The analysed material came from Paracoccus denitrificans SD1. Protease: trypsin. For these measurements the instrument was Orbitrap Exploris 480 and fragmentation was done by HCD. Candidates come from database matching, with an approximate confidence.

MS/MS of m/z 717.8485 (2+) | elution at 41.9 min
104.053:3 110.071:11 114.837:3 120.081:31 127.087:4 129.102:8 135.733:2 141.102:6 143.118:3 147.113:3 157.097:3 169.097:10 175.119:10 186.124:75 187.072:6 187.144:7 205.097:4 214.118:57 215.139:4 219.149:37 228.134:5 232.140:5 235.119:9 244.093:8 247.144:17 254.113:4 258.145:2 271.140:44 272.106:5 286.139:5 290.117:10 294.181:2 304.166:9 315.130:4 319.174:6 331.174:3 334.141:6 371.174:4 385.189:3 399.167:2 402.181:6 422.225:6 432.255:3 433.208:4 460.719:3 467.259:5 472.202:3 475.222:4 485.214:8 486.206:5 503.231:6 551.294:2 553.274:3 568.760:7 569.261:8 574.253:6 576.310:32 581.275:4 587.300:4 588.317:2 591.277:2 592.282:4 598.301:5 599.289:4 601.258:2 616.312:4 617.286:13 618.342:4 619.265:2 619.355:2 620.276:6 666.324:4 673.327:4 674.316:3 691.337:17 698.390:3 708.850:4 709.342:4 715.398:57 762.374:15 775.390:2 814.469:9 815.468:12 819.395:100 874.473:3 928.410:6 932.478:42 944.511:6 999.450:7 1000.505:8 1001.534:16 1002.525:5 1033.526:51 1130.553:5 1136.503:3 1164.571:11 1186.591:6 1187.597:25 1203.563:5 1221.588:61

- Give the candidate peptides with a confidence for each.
  #1 NVGMTIGADGSISGR (prob. 90%)

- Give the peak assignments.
  175.119: y1, 232.140: y2, 319.174: y3, 432.255: y4, 576.310: y6, 691.337: y7, 762.374: y8, 819.395: y9, 932.478: y10, 1033.526: y11, 1164.571: y12, 1221.588: y13, 214.118: b2, 271.140: b3, 402.181: b4, 503.231: b5, 616.312: b6, 673.327: b7, 1203.563: b13, 674.316: y7-NH3, 254.113: b3-NH3, 485.214: b5-H2O, 486.206: b5-NH3, 598.301: b6-H2O, 599.289: b6-NH3, 186.124: a2, 588.317: a6, 708.850: p-H2O^2, 709.342: p-NH3^2, 129.102: VG-CO internal, 157.097: VG internal, 187.072: AD internal, 187.144: TI-CO internal, 215.139: TI internal, 244.093: GAD internal, 258.145: GSI internal, 272.106: GMT-H2O internal, 290.117: GMT internal, 104.053: imm. M